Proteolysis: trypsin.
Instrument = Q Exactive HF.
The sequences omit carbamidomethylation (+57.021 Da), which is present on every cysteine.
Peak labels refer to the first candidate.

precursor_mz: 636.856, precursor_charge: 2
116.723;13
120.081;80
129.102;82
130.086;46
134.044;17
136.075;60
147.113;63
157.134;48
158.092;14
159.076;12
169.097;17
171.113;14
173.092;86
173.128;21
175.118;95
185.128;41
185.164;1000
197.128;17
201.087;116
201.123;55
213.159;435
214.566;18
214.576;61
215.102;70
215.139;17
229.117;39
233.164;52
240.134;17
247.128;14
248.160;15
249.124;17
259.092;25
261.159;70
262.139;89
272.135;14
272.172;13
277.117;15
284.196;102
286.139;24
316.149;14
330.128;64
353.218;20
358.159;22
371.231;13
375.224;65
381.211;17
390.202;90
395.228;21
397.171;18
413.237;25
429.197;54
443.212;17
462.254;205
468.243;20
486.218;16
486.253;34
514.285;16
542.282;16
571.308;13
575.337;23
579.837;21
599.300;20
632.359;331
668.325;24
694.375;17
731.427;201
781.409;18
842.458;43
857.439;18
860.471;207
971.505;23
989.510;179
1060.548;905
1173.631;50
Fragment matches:
* 129.102 = y1-H2O
* 130.086 = y1-NH3
* 147.113 = y1
* 157.134 = int IA-CO
* 171.113 = int GL
* 173.092 = int AE-CO
* 173.128 = int LS-CO
* 185.128 = int IA
* 185.164 = a2
* 201.087 = int AE
* 201.123 = int LS
* 213.159 = b2
* 229.117 = int EV
* 259.092 = int EE
* 262.139 = y2
* 284.196 = b3
* 286.139 = int EVG
* 316.149 = int SLD
* 330.128 = int AEE
* 358.159 = int EEV
* 371.231 = int GLSL
* 375.224 = y3
* 395.228 = b4-H2O
* 413.237 = b4
* 429.197 = int AEEV
* 443.212 = int IAEE
* 462.254 = y4
* 486.253 = y9-H2O^2+
* 514.285 = a5
* 542.282 = b5
* 575.337 = y5
* 632.359 = y6
* 731.427 = y7
* 842.458 = y8-H2O
* 860.471 = y8
* 971.505 = y9-H2O
* 989.510 = y9
* 1060.548 = y10
* 1173.631 = y11
ID: VIAEEVGLSLDK
Confidence: secure, 99%
Modified residues: none
Elemental formula: C56H97N13O20
Neutral mass: 1271.697 Da
Order not shown by the fragments: none